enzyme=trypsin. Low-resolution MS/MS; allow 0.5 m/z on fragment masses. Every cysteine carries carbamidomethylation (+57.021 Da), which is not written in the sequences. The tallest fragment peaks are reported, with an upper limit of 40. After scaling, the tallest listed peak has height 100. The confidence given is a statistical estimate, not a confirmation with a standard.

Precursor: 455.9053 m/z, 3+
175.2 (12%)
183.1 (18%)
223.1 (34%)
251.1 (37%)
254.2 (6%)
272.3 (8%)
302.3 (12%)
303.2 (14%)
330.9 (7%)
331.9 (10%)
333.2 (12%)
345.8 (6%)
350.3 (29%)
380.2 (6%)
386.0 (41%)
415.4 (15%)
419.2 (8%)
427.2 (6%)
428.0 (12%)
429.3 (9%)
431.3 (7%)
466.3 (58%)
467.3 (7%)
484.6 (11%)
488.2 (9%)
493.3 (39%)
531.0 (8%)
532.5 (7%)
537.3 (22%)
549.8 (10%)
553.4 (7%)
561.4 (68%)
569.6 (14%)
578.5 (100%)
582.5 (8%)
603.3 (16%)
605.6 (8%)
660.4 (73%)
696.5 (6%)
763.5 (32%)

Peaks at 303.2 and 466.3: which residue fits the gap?
gap=163.1; residue=tyrosine (Y); residue mass=163.1

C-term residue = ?
Arginine, symbol R.

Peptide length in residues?
Residues: 11.

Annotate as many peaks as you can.
175.2 → y1 +R
303.2 → y2 +Q
466.3 → y3 +Y
603.3 → y4 +H
302.3 → y4^2
415.4 → y6^2 +PE
493.3 → y7^2 +R
549.8 → y8^2 +L
578.5 → y9^2 +G
386.0 → y9^3
537.3 → b5
763.5 → b7 +PE
532.5 → b9^2 +HY
183.1 → a2
467.3 → y3 M+1

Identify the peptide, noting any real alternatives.
* (-17.03)-QVGLRPEHYQR: firm, 99%

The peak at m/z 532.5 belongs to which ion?
That's b9^2 at m/z 532.5, in other words the first 9 residues (QVGLRPEHY), charge 2+.

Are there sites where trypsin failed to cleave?
Missed cleavages: none.

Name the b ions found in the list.
b5, b7 and b9.